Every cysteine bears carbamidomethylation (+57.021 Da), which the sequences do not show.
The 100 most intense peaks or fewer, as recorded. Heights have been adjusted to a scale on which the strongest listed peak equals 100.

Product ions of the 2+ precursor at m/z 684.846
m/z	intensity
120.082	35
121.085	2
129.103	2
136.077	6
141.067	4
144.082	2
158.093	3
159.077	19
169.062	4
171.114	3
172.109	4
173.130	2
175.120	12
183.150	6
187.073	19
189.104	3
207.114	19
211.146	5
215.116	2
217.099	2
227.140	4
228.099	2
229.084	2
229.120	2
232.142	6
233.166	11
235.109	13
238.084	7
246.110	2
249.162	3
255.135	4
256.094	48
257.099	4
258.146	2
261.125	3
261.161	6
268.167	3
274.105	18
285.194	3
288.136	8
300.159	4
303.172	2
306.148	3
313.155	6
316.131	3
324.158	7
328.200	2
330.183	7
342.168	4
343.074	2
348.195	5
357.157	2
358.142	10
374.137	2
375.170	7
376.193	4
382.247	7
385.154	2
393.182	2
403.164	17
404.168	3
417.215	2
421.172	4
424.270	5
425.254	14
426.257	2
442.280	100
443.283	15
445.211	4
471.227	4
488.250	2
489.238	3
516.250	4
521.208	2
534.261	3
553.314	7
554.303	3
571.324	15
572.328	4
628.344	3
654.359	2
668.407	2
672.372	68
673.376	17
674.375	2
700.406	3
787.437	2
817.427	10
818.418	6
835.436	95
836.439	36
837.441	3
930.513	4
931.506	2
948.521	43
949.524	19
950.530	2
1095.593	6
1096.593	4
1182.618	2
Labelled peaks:
m/z 175.120: y1
m/z 232.142: y2
m/z 442.280: y4
m/z 571.324: y5
m/z 672.372: y6
m/z 835.436: y7
m/z 948.521: y8
m/z 1095.593: y9
m/z 1182.618: y10
m/z 187.073: b2
m/z 274.105: b3
m/z 421.172: b4
m/z 534.261: b5
m/z 158.093: y1-NH3
m/z 215.116: y2-NH3
m/z 328.200: y3-NH3
m/z 424.270: y4-H2O
m/z 425.254: y4-NH3
m/z 553.314: y5-H2O
m/z 554.303: y5-NH3
m/z 654.359: y6-H2O
m/z 817.427: y7-H2O
m/z 930.513: y8-H2O
m/z 169.062: b2-H2O
m/z 256.094: b3-H2O
m/z 403.164: b4-H2O
m/z 516.250: b5-H2O
m/z 159.077: a2
m/z 246.110: a3
m/z 393.182: a4
m/z 171.114: internal LG
m/z 183.150: internal PL-CO
m/z 207.114: internal SF-CO
m/z 211.146: internal PL
m/z 217.099: internal SF-H2O
m/z 233.166: internal FL-CO
m/z 235.109: internal SF
m/z 261.161: internal FL
m/z 268.167: internal PLG
m/z 288.136: internal ASF-H2O
m/z 306.148: internal ASF
m/z 330.183: internal SFL-H2O
m/z 348.195: internal SFL
m/z 120.082: imm(F)
m/z 136.077: imm(Y)
m/z 121.085: imm(F) isotope
m/z 257.099: b3-H2O isotope
m/z 404.168: b4-H2O isotope
m/z 426.257: y4-NH3 isotope
m/z 443.283: y4 isotope
m/z 572.328: y5 isotope
m/z 673.376: y6 isotope
m/z 674.375: y6 2nd isotope
m/z 836.439: y7 isotope
m/z 837.441: y7 2nd isotope
m/z 949.524: y8 isotope
m/z 950.530: y8 2nd isotope
m/z 1096.593: y9 isotope
Suggested sequence: DASFLYTEPLGR (very strong, 99%)
Modifications: none; Share of listed intensity explained: 84%; Bond coverage: 9 of 11; Protein: Phytanoyl-CoA dioxygenase domain-containing protein 1 (PHYHD1, Q5SRE7); Residues: 158-169; Observed mass: 1367.677 Da; Order taken from the database: D1-A2, P9-L10

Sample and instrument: The material is from Homo sapiens. Fragmented using HCD.